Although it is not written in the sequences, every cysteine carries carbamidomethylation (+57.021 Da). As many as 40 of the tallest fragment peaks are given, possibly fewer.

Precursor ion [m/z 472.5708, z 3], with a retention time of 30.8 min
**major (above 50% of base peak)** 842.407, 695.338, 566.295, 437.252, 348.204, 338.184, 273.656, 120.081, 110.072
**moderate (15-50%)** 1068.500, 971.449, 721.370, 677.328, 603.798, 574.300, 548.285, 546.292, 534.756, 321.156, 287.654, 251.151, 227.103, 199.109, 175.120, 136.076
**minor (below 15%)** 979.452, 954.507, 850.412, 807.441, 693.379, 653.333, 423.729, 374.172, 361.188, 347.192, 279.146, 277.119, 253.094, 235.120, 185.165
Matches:
1. PLHPEFEEVYR - 99%
Modifications: none; Molecular formula: C66H94N16O19; Cleavages seen: 8 of 10; Taxon: Homo sapiens; Measured neutral mass: 1414.691 Da; Order not shown by the fragments: P1-H3
Identified fragments: 566.295 -> y4 | 110.072 -> immonium H | 348.204 -> b3 | 120.081 -> immonium F | 437.252 -> y3 | 338.184 -> y2 | 695.338 -> y5 | 842.407 -> y6 | 574.300 -> b5 | 175.120 -> y1 | 287.654 -> b5 2+ | 227.103 -> int(PE) | 677.328 -> y5-H2O | 721.370 -> b6 | 199.109 -> int(PE-CO) | 251.151 -> int(LH) | 548.285 -> y4-H2O | 1068.500 -> y8 | 136.076 -> immonium Y | 321.156 -> y2-NH3 | 534.756 -> y8 2+ | 971.449 -> y7 | 374.172 -> int(PEF) | 850.412 -> b7 | 361.188 -> b6 2+ | 277.119 -> int(EF) | 235.120 -> int(HP) | 979.452 -> b8

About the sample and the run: Source organism: Homo sapiens. MS/MS fragmentation: HCD.